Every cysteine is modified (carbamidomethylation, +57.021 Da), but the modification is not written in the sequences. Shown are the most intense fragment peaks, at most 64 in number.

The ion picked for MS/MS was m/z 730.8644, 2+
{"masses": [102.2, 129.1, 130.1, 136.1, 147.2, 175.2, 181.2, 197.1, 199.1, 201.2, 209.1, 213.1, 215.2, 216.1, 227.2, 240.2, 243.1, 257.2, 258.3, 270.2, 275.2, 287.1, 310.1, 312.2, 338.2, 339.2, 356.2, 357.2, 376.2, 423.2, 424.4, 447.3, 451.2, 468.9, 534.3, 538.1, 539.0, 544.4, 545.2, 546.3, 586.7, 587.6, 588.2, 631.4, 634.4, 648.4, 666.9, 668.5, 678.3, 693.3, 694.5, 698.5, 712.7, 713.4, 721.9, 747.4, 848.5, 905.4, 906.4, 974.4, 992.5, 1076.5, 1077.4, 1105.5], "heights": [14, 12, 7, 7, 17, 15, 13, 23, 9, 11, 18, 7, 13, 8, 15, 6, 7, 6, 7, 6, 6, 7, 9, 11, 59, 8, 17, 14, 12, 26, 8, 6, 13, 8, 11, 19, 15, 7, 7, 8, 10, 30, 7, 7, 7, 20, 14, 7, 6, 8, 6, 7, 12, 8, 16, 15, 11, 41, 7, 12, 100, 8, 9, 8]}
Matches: {"EPEISGTVNSATQK": "near certain, 99%"}
Modifications: none
Molecular formula: C60H101N17O25
Precursor error: -0.8 ppm
Share of listed intensity explained: 55%
Source protein: Uncharacterized protein (SPN3US_0238, G5DEY1)
Protein positions: 482-495
Neutral mass: 1459.714 Da
Stretches of unproven order: E1-P2
Fragment assignments:
| m/z | ion |
|---|---|
| 147.2 | y1 |
| 275.2 | y2 |
| 376.2 | y3 |
| 447.3 | y4 |
| 534.3 | y5 |
| 648.4 | y6 |
| 747.4 | y7 |
| 848.5 | y8 |
| 905.4 | y9 |
| 992.5 | y10 |
| 1105.5 | y11 |
| 227.2 | b2 |
| 356.2 | b3 |
| 129.1 | y1-H2O |
| 257.2 | y2-H2O |
| 258.3 | y2-NH3 |
| 631.4 | y6-NH3 |
| 974.4 | y10-H2O |
| 209.1 | b2-H2O |
| 338.2 | b3-H2O |
| 451.2 | b4-H2O |
| 538.1 | b5-H2O |
| 102.2 | a1 |
| 199.1 | a2 |
| 721.9 | prec-H2O²⁺ |
| 906.4 | y9 iso1 |

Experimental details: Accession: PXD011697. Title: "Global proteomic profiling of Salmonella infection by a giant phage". The material is from Salmonella phage SPN3US. Sample details: material: cells; medium: M9CA medium with glucose. Proteolysis was carried out with trypsin. The instrument used was Orbitrap Fusion Lumos. Fragment tolerance: 0.5 m/z.